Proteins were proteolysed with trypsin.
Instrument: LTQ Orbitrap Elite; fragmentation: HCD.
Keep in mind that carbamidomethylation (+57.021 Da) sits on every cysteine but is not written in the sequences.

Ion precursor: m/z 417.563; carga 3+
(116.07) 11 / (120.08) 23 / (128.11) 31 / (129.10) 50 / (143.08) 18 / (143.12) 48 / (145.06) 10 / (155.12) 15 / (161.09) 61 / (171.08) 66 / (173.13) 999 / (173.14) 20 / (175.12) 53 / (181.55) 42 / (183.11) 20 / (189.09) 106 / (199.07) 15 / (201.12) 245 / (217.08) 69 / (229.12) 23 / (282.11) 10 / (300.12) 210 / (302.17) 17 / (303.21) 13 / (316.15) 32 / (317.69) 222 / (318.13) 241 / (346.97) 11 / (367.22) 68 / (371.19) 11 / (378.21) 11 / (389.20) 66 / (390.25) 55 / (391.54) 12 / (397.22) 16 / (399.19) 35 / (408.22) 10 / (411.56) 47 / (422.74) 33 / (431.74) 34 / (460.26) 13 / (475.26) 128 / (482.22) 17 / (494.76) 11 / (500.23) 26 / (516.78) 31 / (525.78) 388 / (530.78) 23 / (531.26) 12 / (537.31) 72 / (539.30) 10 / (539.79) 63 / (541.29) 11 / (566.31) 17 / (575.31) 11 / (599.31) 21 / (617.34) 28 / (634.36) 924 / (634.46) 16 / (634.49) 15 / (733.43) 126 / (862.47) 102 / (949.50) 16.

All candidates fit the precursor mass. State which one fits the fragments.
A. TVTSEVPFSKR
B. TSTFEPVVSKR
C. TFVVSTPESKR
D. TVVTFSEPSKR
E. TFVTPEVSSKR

A (TVTSEVPFSKR). Matched b and y ions by option: 17 for A, 5 for B, 4 for C, 6 for D and 4 for E.

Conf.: firm
Matched peaks: 120.08 (F immonium); 161.09 (TS-CO internal); 171.08 (TS-H2O internal); 173.13 (a2); 175.12 (y1); 183.11 (b2-H2O); 189.09 (TS internal); 199.07 (SE-H2O internal); 201.12 (b2); 217.08 (SE internal); 229.12 (EV internal); 300.12 (TSE-H2O internal); 302.17 (b3); 303.21 (y2); 316.15 (SEV internal); 317.69 (y5++); 318.13 (TSE internal); 367.22 (y6++); 371.19 (b4-H2O); 389.20 (b4); 390.25 (y3); 411.56 (p-H2O+++); 422.74 (y7-H2O++); 431.74 (y7++); 460.26 (PFSK internal); 475.26 (y8++); 500.23 (b5-H2O); 516.78 (y9-H2O++); 525.78 (y9++); 537.31 (y4); 566.31 (y10-H2O++); 575.31 (y10++); 599.31 (b6-H2O); 617.34 (y5-NH3); 634.36 (y5); 733.43 (y6); 862.47 (y7); 949.50 (y8)